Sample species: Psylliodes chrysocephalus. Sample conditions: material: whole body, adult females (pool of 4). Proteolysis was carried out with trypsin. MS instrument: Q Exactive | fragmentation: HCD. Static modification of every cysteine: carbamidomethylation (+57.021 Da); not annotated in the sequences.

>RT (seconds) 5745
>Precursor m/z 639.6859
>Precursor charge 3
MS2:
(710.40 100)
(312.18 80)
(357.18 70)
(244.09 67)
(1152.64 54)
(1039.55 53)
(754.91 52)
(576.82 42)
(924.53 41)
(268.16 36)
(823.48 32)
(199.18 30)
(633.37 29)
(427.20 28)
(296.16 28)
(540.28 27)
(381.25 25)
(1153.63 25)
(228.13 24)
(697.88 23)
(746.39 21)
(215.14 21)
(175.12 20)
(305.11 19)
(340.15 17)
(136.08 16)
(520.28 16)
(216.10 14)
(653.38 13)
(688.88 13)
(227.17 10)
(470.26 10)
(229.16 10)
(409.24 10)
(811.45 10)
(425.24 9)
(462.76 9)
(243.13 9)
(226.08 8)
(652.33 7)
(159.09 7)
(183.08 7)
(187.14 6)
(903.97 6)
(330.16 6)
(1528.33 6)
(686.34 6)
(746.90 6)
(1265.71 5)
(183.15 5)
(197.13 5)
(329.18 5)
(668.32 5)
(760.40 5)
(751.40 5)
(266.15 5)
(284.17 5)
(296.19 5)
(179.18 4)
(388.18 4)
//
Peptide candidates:
1. (pyro)-QAIINEILDTLGLLDHR, high
Chemical formula: C85H141N23O27 | Monoisotopic mass: 1916.0367 Da | Precursor mass error: -0.4 ppm | Share of listed intensity explained: 86% | Backbone bonds with an ion: 15 of 16 | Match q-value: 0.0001 | From protein: ABC transporter domain-containing protein (PSYICH_LOCUS3900, A0A9P0CNL7) | Residues: 150-166 | Precursor neutral mass: 1916.036 Da | Residues the ladder does not order: Q1-A2
Labelled peaks: 175.12: y1+ | 183.08: b2+ | 187.14: int TL-CO | 197.13: int TL-H2O | 199.18: int II-CO | 215.14: int TL | 216.10: int NE-CO | 226.08: int NE-H2O | 227.17: int II | 228.13: int IN | 243.13: int EI | 244.09: int NE | 268.16: a3+ | 296.16: b3+ | 312.18: y2+ | 330.16: int LDT | 357.18: int INE | 381.25: a4+ | 409.24: b4+ | 427.20: y3+ | 462.76: y8++ | 470.26: int IINE | 520.28: y9++ | 540.28: y4+ | 576.82: y10++ | 633.37: y11++ | 652.33: b6+ | 653.38: y5+ | 688.88: y12-H2O++ | 697.88: y12++ | 710.40: y6+ | 746.39: y13-NH3++ | 754.91: y13++ | 811.45: y14++ | 823.48: y7+ | 924.53: y8+ | 1039.55: y9+ | 1152.64: y10+ | 1265.71: y11+